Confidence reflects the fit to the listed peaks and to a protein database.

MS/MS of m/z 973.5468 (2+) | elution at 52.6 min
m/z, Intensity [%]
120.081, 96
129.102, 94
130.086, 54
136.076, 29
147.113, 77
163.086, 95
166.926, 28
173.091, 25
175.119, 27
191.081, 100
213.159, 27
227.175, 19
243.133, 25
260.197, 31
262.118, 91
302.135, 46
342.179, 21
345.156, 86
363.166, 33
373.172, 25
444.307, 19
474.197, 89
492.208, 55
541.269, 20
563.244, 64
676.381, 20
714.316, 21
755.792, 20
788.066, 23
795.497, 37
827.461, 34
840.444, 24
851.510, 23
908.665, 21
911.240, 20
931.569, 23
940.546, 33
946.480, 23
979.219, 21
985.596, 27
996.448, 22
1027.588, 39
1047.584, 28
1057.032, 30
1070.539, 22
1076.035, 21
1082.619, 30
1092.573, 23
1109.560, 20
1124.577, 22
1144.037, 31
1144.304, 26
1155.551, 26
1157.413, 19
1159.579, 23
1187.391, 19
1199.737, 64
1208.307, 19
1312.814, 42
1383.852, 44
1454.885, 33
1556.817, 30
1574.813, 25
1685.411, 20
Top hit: (carb)-FATEAAITILRIDDLIK
Confidence: 0.90
Elemental formula: C88H148N22O27 | Calculated monoisotopic mass: 1945.0884 Da | Share of listed intensity explained: 56% | Protein: T-complex protein 1 subunit alpha (TCP1, P17987) | Organism: Homo sapiens | Order not fixed by the main ion series: T8-I9, L10-L15
Ion assignments: 120.081 = Imm-F, 129.102 = y1-H2O, 130.086 = y1-NH3, 147.113 = y1, 163.086 = a1, 173.091 = internal AT, 191.081 = b1, 227.175 = internal IL, 260.197 = y2, 262.118 = b2, 302.135 = internal ATE, 345.156 = b3-H2O, 363.166 = b3, 373.172 = internal ATEA, 474.197 = b4-H2O, 492.208 = b4, 563.244 = b5, 985.596 = y8, 1199.737 = y10, 1312.814 = y11, 1383.852 = y12, 1454.885 = y13

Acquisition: The sample comes from Homo sapiens. Recorded for this sample: clinical group: histologically normal; time: fetal; material: ovary; extract: basic reversed-phase peptide fractionation; method: basic reversed-phase fractionation, LTQ Orbitrap Velos; fraction: 03. The proteins underwent trypsin digestion. The peptide ions were fragmented by HCD.